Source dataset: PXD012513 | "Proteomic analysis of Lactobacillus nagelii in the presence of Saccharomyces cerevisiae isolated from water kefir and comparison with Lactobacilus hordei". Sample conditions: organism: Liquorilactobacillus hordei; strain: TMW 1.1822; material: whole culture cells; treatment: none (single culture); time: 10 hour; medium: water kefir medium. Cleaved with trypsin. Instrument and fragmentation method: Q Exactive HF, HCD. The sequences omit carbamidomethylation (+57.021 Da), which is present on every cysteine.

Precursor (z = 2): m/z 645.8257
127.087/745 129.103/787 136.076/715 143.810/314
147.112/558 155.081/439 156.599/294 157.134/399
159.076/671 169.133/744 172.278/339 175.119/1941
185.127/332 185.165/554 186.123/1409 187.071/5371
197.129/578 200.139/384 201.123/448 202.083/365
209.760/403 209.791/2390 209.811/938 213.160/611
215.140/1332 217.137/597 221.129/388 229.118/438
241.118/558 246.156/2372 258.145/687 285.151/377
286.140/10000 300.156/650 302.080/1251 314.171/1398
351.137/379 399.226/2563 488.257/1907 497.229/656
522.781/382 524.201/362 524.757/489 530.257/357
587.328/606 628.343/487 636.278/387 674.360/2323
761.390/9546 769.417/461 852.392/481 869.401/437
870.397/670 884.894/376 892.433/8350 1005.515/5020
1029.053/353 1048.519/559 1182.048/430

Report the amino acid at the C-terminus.
R, that is, arginine.

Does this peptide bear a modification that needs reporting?
No, there is none to report.

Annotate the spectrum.
159.076 [a2] | 175.119 [y1] | 185.165 [internal-VL-CO] | 187.071 [b2] | 213.160 [internal-VL] | 246.156 [y2] | 258.145 [a3] | 286.140 [b3] | 399.226 [b4] | 488.257 [y4] | 587.328 [y5] | 674.360 [y6] | 761.390 [y7] | 892.433 [y8] | 1005.515 [y9]

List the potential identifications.
DAVLMSSVNQAR 99%

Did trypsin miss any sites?
None present.

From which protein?
N-acetylglucosamine-6-phosphate deacetylase (BSQ49_02670, A0A3Q8CJT8, Liquorilactobacillus hordei), residues 328 to 339.